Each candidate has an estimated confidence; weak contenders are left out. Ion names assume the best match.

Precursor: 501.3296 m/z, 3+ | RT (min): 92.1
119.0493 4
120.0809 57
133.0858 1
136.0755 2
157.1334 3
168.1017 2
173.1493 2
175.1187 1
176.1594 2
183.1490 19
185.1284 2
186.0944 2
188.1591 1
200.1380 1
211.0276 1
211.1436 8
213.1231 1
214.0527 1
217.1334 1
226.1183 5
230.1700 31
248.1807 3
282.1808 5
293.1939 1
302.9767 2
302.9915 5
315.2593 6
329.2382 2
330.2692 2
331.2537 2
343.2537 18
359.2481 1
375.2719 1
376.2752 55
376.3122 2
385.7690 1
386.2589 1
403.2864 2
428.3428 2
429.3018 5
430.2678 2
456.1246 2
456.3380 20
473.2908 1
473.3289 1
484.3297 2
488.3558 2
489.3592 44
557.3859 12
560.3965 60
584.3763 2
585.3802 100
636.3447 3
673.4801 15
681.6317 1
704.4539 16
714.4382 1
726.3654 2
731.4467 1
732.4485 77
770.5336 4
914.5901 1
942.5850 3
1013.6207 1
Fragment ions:
120.0809 immonium F
157.1334 internal-LA-CO
183.1490 internal-PL-CO
185.1284 internal-LA
211.1436 internal-PL
230.1700 cleaved tag
282.1808 internal-PLA
315.2593 a1
343.2537 b1
359.2481 y1-NH3
376.2752 y1
385.7690 y5++
428.3428 a2
456.3380 b2
489.3592 y2
557.3859 a3
560.3965 y3
585.3802 b3
673.4801 y4
704.4539 a4
714.4382 b4-H2O
732.4485 b4
770.5336 y5
914.5901 a6
942.5850 b6
1013.6207 b7
Candidates, best first:
1) [TMT6plex]-LLEFPLALK[TMT6plex] (prob. 99%)
Modified residues: a TMT 6/10/11-plex tag on the N-terminus and a TMT 6/10/11-plex tag on K9; Calculated mass: 1500.9685 Da; Precursor mass error: -1.0 ppm; Bond coverage: 8 of 8; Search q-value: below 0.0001; Protein match: Stress-induced-phosphoprotein 1 (STIP1, F7E1X2); Species: Equus caballus; Neutral mass: 1500.967 Da

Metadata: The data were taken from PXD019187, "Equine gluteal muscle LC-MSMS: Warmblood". Source organism: Equus caballus. Cleavage enzyme: trypsin. Mass spectrometer: Q Exactive HF.